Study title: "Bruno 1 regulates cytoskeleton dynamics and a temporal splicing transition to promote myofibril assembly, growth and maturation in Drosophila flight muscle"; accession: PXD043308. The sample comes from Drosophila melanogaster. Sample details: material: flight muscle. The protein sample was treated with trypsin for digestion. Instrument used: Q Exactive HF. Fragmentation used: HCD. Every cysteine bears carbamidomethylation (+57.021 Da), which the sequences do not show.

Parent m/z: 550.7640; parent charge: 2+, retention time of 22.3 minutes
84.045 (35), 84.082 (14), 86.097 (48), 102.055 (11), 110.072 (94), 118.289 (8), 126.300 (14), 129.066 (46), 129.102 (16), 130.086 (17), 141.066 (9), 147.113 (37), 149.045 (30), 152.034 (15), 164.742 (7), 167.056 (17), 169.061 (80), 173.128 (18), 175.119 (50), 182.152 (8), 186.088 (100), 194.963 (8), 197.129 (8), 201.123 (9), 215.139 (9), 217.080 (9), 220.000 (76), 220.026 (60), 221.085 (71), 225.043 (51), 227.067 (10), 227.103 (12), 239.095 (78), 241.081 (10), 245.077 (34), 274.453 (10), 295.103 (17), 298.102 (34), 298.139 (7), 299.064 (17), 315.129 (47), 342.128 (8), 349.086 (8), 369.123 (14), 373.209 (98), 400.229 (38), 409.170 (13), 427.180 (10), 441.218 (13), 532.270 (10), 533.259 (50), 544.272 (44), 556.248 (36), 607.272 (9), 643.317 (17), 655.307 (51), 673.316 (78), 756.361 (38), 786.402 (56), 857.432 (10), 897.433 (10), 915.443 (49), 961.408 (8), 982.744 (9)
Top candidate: GQEIEGNPEK (high, 99%)
Calculated mass: 1099.5146 Da | Share of listed intensity explained: 43% | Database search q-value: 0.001 | From protein: Mitochondrial assembly of ribosomal large subunit protein 1 (312, Q9U3Y9) | Neutral mass: 1099.513 Da | Order not shown by the fragments: G1-Q2, G6-N7, P8-E9
Explained peaks: y1 147.11, y3 373.21, y5 544.27, y6 673.32, y7 786.40, y8 915.44, b2 186.09, b3 315.13, y1-H2O 129.10, y1-NH3 130.09, y6-H2O 655.31, y8-H2O 897.43, b2-NH3 169.06, b3-NH3 298.10, imm(E-H2O) 84.05, imm(K-NH3) 84.08, imm(L/I) 86.10, imm(E) 102.06